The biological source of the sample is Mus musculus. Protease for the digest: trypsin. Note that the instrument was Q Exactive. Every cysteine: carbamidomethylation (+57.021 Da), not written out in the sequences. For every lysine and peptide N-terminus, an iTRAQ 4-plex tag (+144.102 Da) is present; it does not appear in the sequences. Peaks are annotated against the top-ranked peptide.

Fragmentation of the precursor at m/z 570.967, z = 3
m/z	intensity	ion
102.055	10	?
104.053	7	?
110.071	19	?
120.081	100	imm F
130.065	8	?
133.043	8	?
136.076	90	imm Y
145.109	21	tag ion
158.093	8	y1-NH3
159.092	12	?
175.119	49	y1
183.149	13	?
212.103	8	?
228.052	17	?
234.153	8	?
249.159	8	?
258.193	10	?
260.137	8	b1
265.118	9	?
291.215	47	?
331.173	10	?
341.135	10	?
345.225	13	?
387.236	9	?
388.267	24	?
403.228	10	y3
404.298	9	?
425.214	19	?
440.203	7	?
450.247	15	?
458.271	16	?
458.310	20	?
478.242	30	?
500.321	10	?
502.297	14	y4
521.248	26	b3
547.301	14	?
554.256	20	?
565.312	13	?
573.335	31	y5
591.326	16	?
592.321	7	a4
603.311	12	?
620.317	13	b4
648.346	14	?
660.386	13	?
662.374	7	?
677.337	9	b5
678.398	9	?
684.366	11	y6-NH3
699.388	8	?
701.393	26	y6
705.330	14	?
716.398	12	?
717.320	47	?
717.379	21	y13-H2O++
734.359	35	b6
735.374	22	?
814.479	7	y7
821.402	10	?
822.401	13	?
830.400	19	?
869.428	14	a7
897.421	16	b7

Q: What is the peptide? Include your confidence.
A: DFNVGGYIQAVLDR
Certainty: 99%

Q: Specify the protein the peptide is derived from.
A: Glycogen phosphorylase, muscle form (Pygm, Q9WUB3), residues 257 to 270 (not unique: other genes encoding it, 1).

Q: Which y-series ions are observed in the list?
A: y1, y3, y4, y5, y6 and y7.

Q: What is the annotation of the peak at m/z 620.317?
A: The annotation at m/z 620.317 is b4, which stands for the first 4 residues (DFNV), charge 1+.